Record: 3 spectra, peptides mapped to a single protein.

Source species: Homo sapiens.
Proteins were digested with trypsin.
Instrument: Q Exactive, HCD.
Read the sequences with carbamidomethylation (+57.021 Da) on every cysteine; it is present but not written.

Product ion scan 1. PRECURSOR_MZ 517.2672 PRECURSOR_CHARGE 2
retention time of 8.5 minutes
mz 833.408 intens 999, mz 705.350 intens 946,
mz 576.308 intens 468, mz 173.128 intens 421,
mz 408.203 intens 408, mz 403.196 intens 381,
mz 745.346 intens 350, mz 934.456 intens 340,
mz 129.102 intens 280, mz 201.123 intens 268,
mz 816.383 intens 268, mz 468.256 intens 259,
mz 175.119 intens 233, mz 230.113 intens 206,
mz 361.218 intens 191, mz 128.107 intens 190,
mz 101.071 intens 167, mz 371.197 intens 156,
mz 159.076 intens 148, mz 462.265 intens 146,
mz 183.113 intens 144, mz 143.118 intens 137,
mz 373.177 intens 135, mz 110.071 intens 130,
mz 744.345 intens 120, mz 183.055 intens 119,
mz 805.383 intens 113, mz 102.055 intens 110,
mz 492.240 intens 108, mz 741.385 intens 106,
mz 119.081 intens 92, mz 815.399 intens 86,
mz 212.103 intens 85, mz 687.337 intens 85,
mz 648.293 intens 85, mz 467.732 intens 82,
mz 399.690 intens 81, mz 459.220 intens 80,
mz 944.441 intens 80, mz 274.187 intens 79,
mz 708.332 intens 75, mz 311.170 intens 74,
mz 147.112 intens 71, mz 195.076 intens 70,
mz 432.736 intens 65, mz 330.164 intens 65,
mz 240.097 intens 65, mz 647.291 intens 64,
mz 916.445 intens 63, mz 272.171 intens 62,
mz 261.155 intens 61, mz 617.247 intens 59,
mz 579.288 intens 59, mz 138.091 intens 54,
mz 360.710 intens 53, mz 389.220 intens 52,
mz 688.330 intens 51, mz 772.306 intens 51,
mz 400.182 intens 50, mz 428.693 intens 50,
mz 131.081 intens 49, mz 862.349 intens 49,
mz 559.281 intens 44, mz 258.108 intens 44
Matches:
1. VTQENTSVR (confident)
Matched peaks:
101.071,immonium Q
102.055,immonium E
173.128,a2+
175.119,y1+
183.113,b2-H2O+
201.123,b2+
212.103,TQ-H2O internal
230.113,TQ internal
240.097,QE-H2O internal
258.108,QE internal
274.187,y2+
311.170,b3-H2O+
361.218,y3+
408.203,y7-H2O++
459.220,y8-NH3++
462.265,y4+
467.732,y8++
559.281,y5-NH3+
576.308,y5+
687.337,y6-H2O+
688.330,y6-NH3+
705.350,y6+
815.399,y7-H2O+
816.383,y7-NH3+
833.408,y7+
916.445,y8-H2O+
934.456,y8+

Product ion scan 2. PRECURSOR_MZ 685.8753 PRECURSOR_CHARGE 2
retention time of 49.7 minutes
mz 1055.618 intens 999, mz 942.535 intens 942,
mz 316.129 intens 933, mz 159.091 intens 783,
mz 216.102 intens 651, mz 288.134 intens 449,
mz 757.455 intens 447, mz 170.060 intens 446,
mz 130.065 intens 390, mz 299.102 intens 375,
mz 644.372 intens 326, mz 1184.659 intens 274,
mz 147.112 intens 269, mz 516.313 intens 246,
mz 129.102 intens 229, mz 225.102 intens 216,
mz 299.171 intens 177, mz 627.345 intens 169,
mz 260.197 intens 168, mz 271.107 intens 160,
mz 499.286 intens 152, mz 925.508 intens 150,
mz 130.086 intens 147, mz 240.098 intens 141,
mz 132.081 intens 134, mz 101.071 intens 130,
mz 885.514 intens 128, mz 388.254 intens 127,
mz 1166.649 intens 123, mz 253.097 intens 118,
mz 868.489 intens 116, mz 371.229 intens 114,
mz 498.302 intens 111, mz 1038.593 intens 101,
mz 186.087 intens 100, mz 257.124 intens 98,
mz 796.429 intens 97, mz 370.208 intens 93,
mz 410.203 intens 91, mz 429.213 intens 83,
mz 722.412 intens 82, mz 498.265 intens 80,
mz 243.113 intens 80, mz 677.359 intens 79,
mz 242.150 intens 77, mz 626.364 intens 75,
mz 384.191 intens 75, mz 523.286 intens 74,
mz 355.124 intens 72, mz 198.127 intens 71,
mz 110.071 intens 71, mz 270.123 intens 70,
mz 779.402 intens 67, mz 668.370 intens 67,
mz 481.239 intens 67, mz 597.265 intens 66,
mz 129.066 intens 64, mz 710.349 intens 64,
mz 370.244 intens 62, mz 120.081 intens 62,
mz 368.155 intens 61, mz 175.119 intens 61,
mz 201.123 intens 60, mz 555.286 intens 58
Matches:
1. WELGQLQQQLK (confident)
Matched peaks:
101.071,immonium Q
129.102,y1-H2O+
130.086,y1-NH3+
147.112,y1+
159.091,immonium W
186.087,GQ internal
242.150,QL internal
257.124,QQ internal
260.197,y2+
288.134,a2+
299.171,LGQ internal
316.129,b2+
370.208,QLQ internal
370.244,y3-H2O+
371.229,y3-NH3+
388.254,y3+
429.213,b3+
498.265,QLQQ internal
498.302,y4-H2O+
499.286,y4-NH3+
516.313,y4+
597.265,b5-NH3+
627.345,y5-NH3+
644.372,y5+
677.359,parent-NH3++
710.349,b6-NH3+
757.455,y6+
868.489,y7-NH3+
885.514,y7+
925.508,y8-NH3+
942.535,y8+
1038.593,y9-NH3+
1055.618,y9+
1166.649,y10-H2O+
1184.659,y10+

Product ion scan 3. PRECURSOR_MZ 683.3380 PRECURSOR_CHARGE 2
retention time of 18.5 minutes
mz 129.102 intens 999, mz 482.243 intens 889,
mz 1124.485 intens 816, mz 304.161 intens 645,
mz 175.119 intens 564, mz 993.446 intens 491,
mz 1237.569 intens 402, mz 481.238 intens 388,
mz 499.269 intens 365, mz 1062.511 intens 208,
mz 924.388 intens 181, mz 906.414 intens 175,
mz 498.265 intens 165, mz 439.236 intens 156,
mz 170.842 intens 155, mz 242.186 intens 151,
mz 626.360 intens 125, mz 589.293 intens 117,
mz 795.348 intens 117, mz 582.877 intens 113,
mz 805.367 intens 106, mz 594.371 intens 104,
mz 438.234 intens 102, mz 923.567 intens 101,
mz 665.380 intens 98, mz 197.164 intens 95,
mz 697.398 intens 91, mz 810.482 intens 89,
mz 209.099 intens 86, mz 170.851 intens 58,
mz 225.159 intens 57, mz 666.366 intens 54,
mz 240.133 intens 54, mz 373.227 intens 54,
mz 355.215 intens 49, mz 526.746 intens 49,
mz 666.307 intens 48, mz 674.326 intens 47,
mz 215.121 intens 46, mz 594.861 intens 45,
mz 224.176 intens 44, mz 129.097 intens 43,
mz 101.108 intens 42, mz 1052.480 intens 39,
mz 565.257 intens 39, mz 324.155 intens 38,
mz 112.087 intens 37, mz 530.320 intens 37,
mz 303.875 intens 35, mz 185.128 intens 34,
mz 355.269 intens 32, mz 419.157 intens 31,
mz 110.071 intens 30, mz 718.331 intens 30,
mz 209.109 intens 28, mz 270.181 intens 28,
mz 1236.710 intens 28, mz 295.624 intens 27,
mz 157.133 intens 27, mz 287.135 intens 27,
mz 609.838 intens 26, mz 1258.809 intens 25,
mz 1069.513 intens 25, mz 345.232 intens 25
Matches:
1. KLMSTSEGIDER (confident)
Matched peaks:
101.108,a1+
112.087,immonium R-NH3
175.119,y1+
224.176,b2-H2O+
225.159,b2-NH3+
242.186,b2+
287.135,y2-NH3+
304.161,y2+
345.232,a3+
355.215,b3-H2O+
373.227,b3+
589.293,y5+
674.326,parent-H2O++
718.331,y6+
805.367,y7+
906.414,y8+
993.446,y9+
1062.511,b10+
1124.485,y10+
1237.569,y11+

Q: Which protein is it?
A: Unconventional myosin-XVIIIb (MYO18B, Q8IUG5).